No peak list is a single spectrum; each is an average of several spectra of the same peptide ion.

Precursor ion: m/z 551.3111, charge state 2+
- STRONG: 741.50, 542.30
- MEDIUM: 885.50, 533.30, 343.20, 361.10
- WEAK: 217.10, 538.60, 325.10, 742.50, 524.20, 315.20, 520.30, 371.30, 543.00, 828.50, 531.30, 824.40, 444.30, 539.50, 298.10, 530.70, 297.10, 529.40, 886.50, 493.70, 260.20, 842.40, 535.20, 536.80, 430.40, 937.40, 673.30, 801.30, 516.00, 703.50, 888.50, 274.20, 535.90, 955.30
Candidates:
#1 TDGSPITAVLK: high, 99%
Intensity explained: 73% | Protein: Serine/threonine-protein kinase ppk29 (ppk29, Q9USS2) | Protein's organism: Schizosaccharomyces pombe
Fragment ions:
* 217.10 = b2
* 260.20 = y2
* 274.20 = b3
* 343.20 = b4-H2O
* 361.10 = b4
* 371.30 = y7²⁺
* 430.40 = y4
* 531.30 = y5
* 542.30 = prec-H2O²⁺
* 741.50 = y7
* 742.50 = y7 iso1
* 824.40 = b9-H2O
* 828.50 = y8
* 842.40 = b9
* 885.50 = y9
* 886.50 = y9 iso1
* 937.40 = b10-H2O

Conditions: The sample was taken from Schizosaccharomyces pombe. Ions fragmented via CID. The fragment scans are low resolution (about ±0.5 m/z).